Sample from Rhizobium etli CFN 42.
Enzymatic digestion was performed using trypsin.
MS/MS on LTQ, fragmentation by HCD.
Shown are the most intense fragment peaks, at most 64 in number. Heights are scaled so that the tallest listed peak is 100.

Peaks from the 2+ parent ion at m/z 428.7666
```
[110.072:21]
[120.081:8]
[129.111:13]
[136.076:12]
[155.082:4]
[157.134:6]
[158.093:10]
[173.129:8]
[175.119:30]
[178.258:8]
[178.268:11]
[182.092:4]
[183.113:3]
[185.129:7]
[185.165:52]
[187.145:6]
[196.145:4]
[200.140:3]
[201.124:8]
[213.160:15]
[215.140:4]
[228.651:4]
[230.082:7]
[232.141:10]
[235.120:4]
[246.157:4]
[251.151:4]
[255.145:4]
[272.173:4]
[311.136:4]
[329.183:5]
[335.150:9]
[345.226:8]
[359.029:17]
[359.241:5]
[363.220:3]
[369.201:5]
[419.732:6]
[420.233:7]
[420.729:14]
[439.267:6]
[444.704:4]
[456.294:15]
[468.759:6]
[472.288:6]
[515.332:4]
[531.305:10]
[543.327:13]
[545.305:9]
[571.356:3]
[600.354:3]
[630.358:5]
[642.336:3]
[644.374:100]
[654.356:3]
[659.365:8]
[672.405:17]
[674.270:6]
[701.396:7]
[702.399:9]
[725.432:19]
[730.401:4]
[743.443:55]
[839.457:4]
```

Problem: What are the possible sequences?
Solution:
* IVTSPALR	99%

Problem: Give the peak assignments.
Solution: 175.12 -> y1; 359.24 -> y3; 456.29 -> y4; 228.65 -> y4++; 543.33 -> y5; 644.37 -> y6; 743.44 -> y7; 213.16 -> b2; 158.09 -> y1-NH3; 439.27 -> y4-NH3; 725.43 -> y7-H2O; 363.22 -> y7-H2O++; 185.17 -> a2; 157.13 -> int AL-CO; 173.13 -> int VT-CO; 183.11 -> int VT-H2O; 185.13 -> int AL; 201.12 -> int VT
Probable second peptide in the scan: QAQWLGR, charge 2, m/z 429.73; its peaks: 232.14 -> y2; 345.23 -> y3; 531.31 -> y4; 659.37 -> y5; 730.40 -> y6